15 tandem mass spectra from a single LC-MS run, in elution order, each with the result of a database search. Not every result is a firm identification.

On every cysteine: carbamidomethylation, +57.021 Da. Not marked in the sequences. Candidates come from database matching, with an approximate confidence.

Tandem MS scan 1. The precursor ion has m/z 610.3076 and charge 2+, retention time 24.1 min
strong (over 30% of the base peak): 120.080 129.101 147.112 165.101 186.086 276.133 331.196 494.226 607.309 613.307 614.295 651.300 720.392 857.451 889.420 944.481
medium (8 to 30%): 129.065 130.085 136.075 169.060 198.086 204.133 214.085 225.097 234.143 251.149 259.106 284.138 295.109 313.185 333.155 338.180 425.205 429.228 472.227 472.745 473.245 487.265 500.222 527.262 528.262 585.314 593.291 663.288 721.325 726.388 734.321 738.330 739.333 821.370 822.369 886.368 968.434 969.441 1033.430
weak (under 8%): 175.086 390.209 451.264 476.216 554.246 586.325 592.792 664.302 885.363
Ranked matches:
1. FQSHLIM[+31.9898]PSK | fairly confident
Monoisotopic mass: 1218.6067 Da; Protein's organism: Flavobacterium johnsoniae
Ion assignments: 120.080 -> imm F; 129.101 -> y1-H2O; 130.085 -> y1-NH3; 147.112 -> y1; 225.097 -> int. SH; 234.143 -> y2; 251.149 -> int. HL; 259.106 -> b2-NH3; 276.133 -> b2; 313.185 -> y3-H2O; 331.196 -> y3; 338.180 -> int. SHL; 429.228 -> y7^2; 451.264 -> int. SHLI; 472.227 -> a4; 472.745 -> y8^2; 473.245 -> y8^2+i; 476.216 -> y4-H2O; 494.226 -> y4; 500.222 -> b4; 527.262 -> int. HLIM[+31.9898]; 528.262 -> y9-NH3^2; 585.314 -> a5; 607.309 -> y5; 613.307 -> b5; 720.392 -> y6; 726.388 -> b6; 857.451 -> y7; 889.420 -> b7; 944.481 -> y8; 969.441 -> b8-NH3

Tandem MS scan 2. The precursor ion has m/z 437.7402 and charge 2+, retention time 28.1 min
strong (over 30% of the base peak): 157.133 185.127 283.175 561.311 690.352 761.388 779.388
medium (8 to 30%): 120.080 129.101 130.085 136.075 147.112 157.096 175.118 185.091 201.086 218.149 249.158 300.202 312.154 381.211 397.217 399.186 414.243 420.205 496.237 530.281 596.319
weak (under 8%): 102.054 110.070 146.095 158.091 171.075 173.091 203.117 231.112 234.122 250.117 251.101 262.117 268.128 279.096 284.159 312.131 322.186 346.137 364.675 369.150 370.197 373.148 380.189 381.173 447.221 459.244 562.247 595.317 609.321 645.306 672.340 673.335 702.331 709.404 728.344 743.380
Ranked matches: no reliable match

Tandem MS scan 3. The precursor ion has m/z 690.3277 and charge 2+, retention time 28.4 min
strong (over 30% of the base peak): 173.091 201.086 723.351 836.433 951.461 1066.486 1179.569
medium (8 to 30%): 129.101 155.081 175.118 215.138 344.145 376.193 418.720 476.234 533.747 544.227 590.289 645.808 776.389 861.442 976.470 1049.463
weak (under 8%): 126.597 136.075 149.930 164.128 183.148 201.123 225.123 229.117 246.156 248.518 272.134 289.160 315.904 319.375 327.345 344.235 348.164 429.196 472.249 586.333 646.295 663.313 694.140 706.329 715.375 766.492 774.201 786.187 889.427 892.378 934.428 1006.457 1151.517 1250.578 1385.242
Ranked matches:
1. AEIDDID[-18.0106]HLSNR | fairly confident
Monoisotopic mass: 1378.6477 Da; Protein's organism: Flavobacterium johnsoniae
Ion assignments: 173.091 -> a2; 175.118 -> y1; 201.086 -> b2; 201.123 -> int. LS; 229.117 -> int. ID; 272.134 -> y2-NH3; 289.160 -> y2; 344.145 -> int. IDD; 348.164 -> int. ID[-18.0106]H; 376.193 -> y3; 418.720 -> y7^2; 429.196 -> b4; 472.249 -> y4-NH3; 476.234 -> y8^2; 533.747 -> y9^2; 544.227 -> b5; 590.289 -> y10^2; 645.808 -> y11-H2O^2; 646.295 -> y11-NH3^2; 706.329 -> y6-NH3; 723.351 -> y6; 836.433 -> y7; 934.428 -> y8-NH3; 951.461 -> y8; 1049.463 -> y9-NH3; 1066.486 -> y9; 1179.569 -> y10

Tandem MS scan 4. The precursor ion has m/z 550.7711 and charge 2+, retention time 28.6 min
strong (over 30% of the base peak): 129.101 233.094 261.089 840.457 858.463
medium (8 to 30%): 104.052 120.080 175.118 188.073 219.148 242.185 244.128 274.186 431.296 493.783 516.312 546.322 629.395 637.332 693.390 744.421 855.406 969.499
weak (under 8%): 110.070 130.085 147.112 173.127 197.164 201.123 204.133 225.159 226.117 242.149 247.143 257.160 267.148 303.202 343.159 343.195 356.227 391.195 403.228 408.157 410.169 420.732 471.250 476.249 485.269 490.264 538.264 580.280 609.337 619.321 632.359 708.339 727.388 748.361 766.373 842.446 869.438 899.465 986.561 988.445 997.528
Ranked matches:
1. MEFFDKVGK | confident
Monoisotopic mass: 1099.5372 Da; Protein's organism: Flavobacterium johnsoniae; Specificity: one end was not made by the enzyme
Ion assignments: 104.052 -> imm M; 120.080 -> imm F; 129.101 -> y1-H2O; 130.085 -> y1-NH3; 147.112 -> y1; 204.133 -> y2; 233.094 -> a2; 261.089 -> b2; 303.202 -> y3; 343.195 -> int. DKV; 391.195 -> int. FDK; 408.157 -> b3; 410.169 -> int. FFD; 420.732 -> y7^2; 431.296 -> y4; 476.249 -> y8-H2O^2; 490.264 -> int. FDKV; 538.264 -> int. FFDK; 546.322 -> y5; 693.390 -> y6; 840.457 -> y7; 969.499 -> y8

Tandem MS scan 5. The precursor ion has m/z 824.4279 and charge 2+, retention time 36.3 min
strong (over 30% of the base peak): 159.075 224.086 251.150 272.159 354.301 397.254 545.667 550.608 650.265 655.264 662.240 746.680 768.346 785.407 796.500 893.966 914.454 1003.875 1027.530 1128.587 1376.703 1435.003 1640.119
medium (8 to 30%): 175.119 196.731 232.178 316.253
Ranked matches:
1. TGIFTTIETASEHLK | confident
Monoisotopic mass: 1646.8516 Da; Protein's organism: Flavobacterium johnsoniae; Specificity: one end was not made by the enzyme
Ion assignments: 159.075 -> b2; 251.150 -> int. HL; 272.159 -> b3; 397.254 -> y3; 785.407 -> y7; 914.454 -> y8; 1027.530 -> y9; 1128.587 -> y10; 1376.703 -> y12

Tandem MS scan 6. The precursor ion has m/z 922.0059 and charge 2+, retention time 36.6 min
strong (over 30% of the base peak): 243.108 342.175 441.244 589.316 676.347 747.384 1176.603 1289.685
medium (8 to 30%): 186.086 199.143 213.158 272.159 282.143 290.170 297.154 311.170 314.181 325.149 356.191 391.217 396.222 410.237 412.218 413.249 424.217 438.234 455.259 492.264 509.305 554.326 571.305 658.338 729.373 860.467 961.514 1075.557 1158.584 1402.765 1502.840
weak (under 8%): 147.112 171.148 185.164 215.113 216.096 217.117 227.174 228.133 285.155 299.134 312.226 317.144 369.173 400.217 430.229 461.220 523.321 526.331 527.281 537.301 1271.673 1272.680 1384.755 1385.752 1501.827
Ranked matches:
1. GGQVVLLTNTLASPTTE[+14.0157]K | fairly confident
Monoisotopic mass: 1842.0098 Da; Protein's organism: Flavobacterium johnsoniae
Ion assignments: 147.112 -> y1; 171.148 -> int. VV-CO; 185.164 -> int. VL-CO; 186.086 -> int. GQ; 199.143 -> int. VV; 213.158 -> int. VL; 215.113 -> a3; 216.096 -> int. TN; 227.174 -> int. LL; 228.133 -> int. QV; 243.108 -> b3; 272.159 -> y2-H2O; 285.155 -> int. GQV; 290.170 -> y2; 299.134 -> int. TNT-H2O; 312.226 -> int. VVL; 314.181 -> a4; 317.144 -> int. TNT; 325.149 -> b4-NH3; 342.175 -> b4; 391.217 -> y3; 400.217 -> int. NTLA; 413.249 -> a5; 424.217 -> b5-NH3; 430.229 -> int. LTNT; 441.244 -> b5; 492.264 -> y4; 526.331 -> a6; 537.301 -> b6-NH3; 554.326 -> b6; 571.305 -> y5-H2O; 589.316 -> y5; 658.338 -> y6-H2O; 676.347 -> y6; 729.373 -> y7-H2O; 747.384 -> y7; 860.467 -> y8; 961.514 -> y9; 1075.557 -> y10; 1158.584 -> y11-H2O; 1176.603 -> y11; 1271.673 -> y12-H2O; 1272.680 -> y12-H2O+i; 1289.685 -> y12; 1384.755 -> y13-H2O; 1385.752 -> y13-NH3; 1402.765 -> y13; 1501.827 -> y14

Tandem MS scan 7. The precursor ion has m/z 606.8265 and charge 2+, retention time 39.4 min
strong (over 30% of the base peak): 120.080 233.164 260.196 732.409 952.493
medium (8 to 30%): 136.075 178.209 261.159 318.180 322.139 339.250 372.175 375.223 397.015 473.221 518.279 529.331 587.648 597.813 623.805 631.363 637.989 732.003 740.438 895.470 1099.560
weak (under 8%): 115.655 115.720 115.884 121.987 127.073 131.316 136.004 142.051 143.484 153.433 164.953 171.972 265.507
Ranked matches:
1. LFGYTIE[+14.0157]DLK | fairly confident
Monoisotopic mass: 1211.6438 Da; Protein's organism: Flavobacterium johnsoniae
Ion assignments: 120.080 -> imm F; 136.075 -> imm Y; 233.164 -> a2; 260.196 -> y2; 261.159 -> b2; 318.180 -> b3; 322.139 -> int. GYT; 372.175 -> int. IE[+14.0157]D; 375.223 -> y3; 473.221 -> int. TIE[+14.0157]D; 518.279 -> y4; 631.363 -> y5; 732.409 -> y6; 895.470 -> y7; 952.493 -> y8; 1099.560 -> y9

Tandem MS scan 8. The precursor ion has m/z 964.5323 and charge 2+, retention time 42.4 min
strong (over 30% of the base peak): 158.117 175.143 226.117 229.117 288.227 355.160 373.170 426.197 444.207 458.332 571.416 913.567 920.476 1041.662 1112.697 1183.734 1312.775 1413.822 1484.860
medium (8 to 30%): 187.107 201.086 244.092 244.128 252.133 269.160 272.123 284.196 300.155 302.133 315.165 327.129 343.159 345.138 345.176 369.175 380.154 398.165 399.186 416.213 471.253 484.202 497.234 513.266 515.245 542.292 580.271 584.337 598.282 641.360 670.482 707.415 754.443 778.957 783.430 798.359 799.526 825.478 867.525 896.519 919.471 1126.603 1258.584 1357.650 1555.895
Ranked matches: unknown

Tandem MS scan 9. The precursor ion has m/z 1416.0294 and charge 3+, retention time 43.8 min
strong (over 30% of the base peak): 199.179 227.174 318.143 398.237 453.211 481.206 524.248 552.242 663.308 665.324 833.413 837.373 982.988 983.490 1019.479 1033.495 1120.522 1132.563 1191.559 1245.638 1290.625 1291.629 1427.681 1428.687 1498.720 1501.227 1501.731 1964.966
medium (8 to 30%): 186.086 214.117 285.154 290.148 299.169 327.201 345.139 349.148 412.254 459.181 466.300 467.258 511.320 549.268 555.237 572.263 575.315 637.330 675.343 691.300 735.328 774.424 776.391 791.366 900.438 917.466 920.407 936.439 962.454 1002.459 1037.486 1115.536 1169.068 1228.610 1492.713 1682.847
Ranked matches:
1. ILVNAYNETNIPGYYAIGDVTPGQALAHVASAEGINCVE[+14.0157]K | tentative
Ion assignments: 186.086 -> int. NA; 199.179 -> a2; 214.117 -> int. VN; 227.174 -> b2; 285.154 -> int. VNA; 318.143 -> int. PGY; 327.201 -> int. LVN; 345.139 -> int. NET; 349.148 -> int. NAY; 398.237 -> int. LVNA; 459.181 -> int. NETN; 467.258 -> int. PGQAL; 481.206 -> int. PGYY; 511.320 -> b5; 549.268 -> y4; 552.242 -> int. PGYYA; 663.308 -> y5; 665.324 -> int. PGYYAI; 776.391 -> y6; 833.413 -> y7; 900.438 -> b8-NH3; 917.466 -> b8; 962.454 -> y8; 982.988 -> y19^2; 983.490 -> y19^2+i; 1033.495 -> y9; 1115.536 -> b10-NH3; 1120.522 -> y10; 1132.563 -> b10; 1169.068 -> y23^2; 1191.559 -> y11; 1228.610 -> b11-NH3; 1245.638 -> b11; 1290.625 -> y12; 1291.629 -> y12+i; 1427.681 -> y13; 1428.687 -> y13+i; 1492.713 -> y29-NH3^2; 1498.720 -> y14; 1501.227 -> y29^2; 1501.731 -> y29^2+i; 1682.847 -> y16; 1964.966 -> y19

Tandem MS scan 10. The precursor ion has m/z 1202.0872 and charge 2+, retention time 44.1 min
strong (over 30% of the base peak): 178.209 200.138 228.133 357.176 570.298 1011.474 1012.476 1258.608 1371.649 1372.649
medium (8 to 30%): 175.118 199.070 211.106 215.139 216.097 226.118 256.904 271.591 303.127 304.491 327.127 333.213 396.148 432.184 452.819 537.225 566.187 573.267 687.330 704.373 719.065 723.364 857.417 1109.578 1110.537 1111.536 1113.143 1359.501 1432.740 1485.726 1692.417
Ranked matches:
1. NIESQSFLINFVSSNM[+31.9898]NLSVK | tentative
Ion assignments: 200.138 -> a2; 211.106 -> b2-NH3; 228.133 -> b2; 303.127 -> int. SQS; 333.213 -> y3; 357.176 -> b3; 723.364 -> y6; 1011.474 -> y9; 1012.476 -> y9+i; 1110.537 -> y10; 1111.536 -> y10+i; 1371.649 -> y12; 1372.649 -> y12+i

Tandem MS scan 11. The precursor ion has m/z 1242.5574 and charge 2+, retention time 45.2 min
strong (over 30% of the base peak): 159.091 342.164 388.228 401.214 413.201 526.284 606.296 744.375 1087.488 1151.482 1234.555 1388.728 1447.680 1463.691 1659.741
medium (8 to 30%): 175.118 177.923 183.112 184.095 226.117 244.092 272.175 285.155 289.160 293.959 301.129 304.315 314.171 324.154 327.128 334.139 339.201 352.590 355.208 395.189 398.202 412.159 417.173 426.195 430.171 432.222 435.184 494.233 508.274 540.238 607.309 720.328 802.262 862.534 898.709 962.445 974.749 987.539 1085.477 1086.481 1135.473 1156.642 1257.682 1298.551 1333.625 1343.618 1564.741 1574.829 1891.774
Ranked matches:
1. VTEFGINPDNVFPM[+15.9949]WDW[+31.9898]VGGR | doubtful
2. VTEFGINPDNVFPMW[+15.9949]DW[+31.9898]VGGR | doubtful
Too few site-determining ions to place the modification firmly.
Ion assignments (first sequence): 159.091 -> imm W; 175.118 -> y1; 183.112 -> b2-H2O; 285.155 -> int. GIN; 289.160 -> y3; 327.128 -> int. NPD; 334.139 -> int. EFG; 388.228 -> y4; 426.195 -> int. PDNV; 432.222 -> int. FGIN; 435.184 -> int. TEFG; 606.296 -> y5; 1087.488 -> b10; 1151.482 -> y9; 1234.555 -> y10-CH4SO; 1298.551 -> y10; 1333.625 -> b12; 1659.741 -> y14-CH4SO

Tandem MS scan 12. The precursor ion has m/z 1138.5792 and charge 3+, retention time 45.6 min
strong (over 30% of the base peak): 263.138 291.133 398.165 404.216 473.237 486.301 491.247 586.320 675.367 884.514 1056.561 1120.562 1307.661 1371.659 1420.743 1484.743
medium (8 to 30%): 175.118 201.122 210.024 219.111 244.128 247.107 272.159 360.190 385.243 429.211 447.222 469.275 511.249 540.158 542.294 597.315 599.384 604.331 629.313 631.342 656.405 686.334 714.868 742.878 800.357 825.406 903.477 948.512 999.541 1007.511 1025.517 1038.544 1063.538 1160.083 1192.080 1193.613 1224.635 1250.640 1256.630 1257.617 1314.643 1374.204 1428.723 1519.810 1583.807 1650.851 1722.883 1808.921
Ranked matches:
1. [+26.0157]-TYLSLALDKPANDISAMVIGGHGDTTM[+15.9949]IPLTR | fairly confident
Monoisotopic mass: 3412.7371 Da; Protein's organism: Flavobacterium johnsoniae
Ion assignments: 175.118 -> y1; 201.122 -> int. LS; 244.128 -> int. DK; 263.138 -> a2; 272.159 -> int. SLA; 291.133 -> b2; 385.243 -> int. LSLA; 398.165 -> int. PAND; 404.216 -> b3; 469.275 -> y4-NH3; 473.237 -> b4-H2O; 486.301 -> y4; 491.247 -> b4; 511.249 -> int. PANDI; 586.320 -> b5-H2O; 597.315 -> y11-CH4SO^2; 599.384 -> y5; 604.331 -> b5; 629.313 -> y11^2; 675.367 -> b6; 686.334 -> y13^2; 714.868 -> b13^2; 742.878 -> y14^2; 884.514 -> y8-CH4SO; 903.477 -> b8; 948.512 -> y8; 999.541 -> y9-CH4SO; 1056.561 -> y10-CH4SO; 1063.538 -> y9; 1120.562 -> y10; 1160.083 -> y23-CH4SO^2; 1192.080 -> y23^2; 1193.613 -> y11-CH4SO; 1250.640 -> y12-CH4SO; 1257.617 -> y11; 1307.661 -> y13-CH4SO; 1314.643 -> y12; 1371.659 -> y13; 1420.743 -> y14-CH4SO; 1428.723 -> b13; 1484.743 -> y14; 1519.810 -> y15-CH4SO; 1583.807 -> y15; 1650.851 -> y16-CH4SO; 1808.921 -> y18-CH4SO

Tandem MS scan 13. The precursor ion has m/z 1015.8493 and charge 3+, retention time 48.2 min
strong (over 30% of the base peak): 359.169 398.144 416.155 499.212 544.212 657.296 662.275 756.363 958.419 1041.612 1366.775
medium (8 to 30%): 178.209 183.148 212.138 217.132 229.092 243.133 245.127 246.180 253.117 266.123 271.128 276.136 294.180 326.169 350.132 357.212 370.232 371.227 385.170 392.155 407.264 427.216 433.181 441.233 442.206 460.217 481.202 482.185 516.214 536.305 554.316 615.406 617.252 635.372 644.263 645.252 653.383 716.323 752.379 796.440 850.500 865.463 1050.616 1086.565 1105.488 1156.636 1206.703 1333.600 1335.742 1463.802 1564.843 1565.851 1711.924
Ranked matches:
1. DYHQLVSDFLDAM[+15.9949]KPLDPSLELLE[+14.0157]VK | leaning
2. DYHQLVSDFLDAM[+15.9949]KPLDPSLE[+14.0157]LLEVK | doubtful
Too few site-determining ions to place the modification firmly.
Ion assignments (first sequence): 246.180 -> y2; 326.169 -> int. PLD; 350.132 -> int. SDF; 370.232 -> int. LLE[+14.0157]; 371.227 -> y3-H2O; 398.144 -> b3-H2O; 416.155 -> b3; 427.216 -> int. PSLE; 516.214 -> a4; 544.212 -> b4; 615.406 -> y5; 653.383 -> int. PSLELL; 657.296 -> b5; 756.363 -> b6; 958.419 -> b8; 1041.612 -> y9; 1105.488 -> b9; 1156.636 -> y10; 1333.600 -> b11; 1366.775 -> y12

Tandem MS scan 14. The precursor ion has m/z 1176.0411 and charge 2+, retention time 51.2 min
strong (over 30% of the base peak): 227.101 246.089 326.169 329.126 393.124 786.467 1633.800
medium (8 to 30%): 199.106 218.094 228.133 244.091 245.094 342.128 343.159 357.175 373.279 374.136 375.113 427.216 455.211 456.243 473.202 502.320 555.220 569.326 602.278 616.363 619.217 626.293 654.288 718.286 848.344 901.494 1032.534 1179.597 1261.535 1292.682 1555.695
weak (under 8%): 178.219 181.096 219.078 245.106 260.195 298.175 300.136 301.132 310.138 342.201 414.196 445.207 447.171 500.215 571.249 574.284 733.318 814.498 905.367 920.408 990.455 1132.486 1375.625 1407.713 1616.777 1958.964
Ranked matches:
1. [+43.0058]-MAM[+15.9949]PEVPEDIFMDGLNELLK | fairly confident
Monoisotopic mass: 2350.0895 Da; Protein's organism: Flavobacterium johnsoniae
Ion assignments: 199.106 -> int. PE-CO; 218.094 -> a2; 219.078 -> int. AM[+15.9949]; 227.101 -> int. PE; 228.133 -> int. LN; 244.091 -> int. NE; 245.094 -> int. M[+15.9949]P; 246.089 -> b2; 260.195 -> y2; 326.169 -> int. PEV; 329.126 -> b3-CH4SO; 342.128 -> int. PED; 357.175 -> int. LNE; 373.279 -> y3; 374.136 -> int. M[+15.9949]PE; 375.113 -> b3-H2O; 393.124 -> b3; 414.196 -> int. GLNE; 455.211 -> int. EVPE; 473.202 -> int. M[+15.9949]PEV; 502.320 -> y4; 555.220 -> b5-CH4SO; 602.278 -> int. PEDIF; 616.363 -> y5; 619.217 -> b5; 654.288 -> b6-CH4SO; 718.286 -> b6; 733.318 -> int. PEDIFM; 786.467 -> y7; 901.494 -> y8; 1032.534 -> y9; 1179.597 -> y10; 1292.682 -> y11; 1407.713 -> y12; 1616.777 -> y14-NH3; 1633.800 -> y14; 1958.964 -> y17

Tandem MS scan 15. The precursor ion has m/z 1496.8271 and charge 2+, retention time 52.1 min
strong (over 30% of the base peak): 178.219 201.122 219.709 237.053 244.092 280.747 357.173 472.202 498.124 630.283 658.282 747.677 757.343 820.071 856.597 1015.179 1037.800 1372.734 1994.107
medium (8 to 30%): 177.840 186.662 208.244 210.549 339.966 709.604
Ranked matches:
1. DLQDWVIKPALLQVPGIADVTTFGGPLK selected as M+1 | tentative
Ion assignments: 201.122 -> a2; 357.173 -> b3; 472.202 -> b4; 630.283 -> a5; 658.282 -> b5; 757.343 -> b6; 1372.734 -> y14; 1994.107 -> y20

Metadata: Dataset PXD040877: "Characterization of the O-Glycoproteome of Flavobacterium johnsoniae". The sample derives from Flavobacterium johnsoniae UW101. Sample details: strain: UW101; material: soluble fraction; extract: SDS-PAGE gel bands, trypsin digest. enzyme=trypsin. Tandem mass spectra were obtained on Orbitrap Fusion Lumos.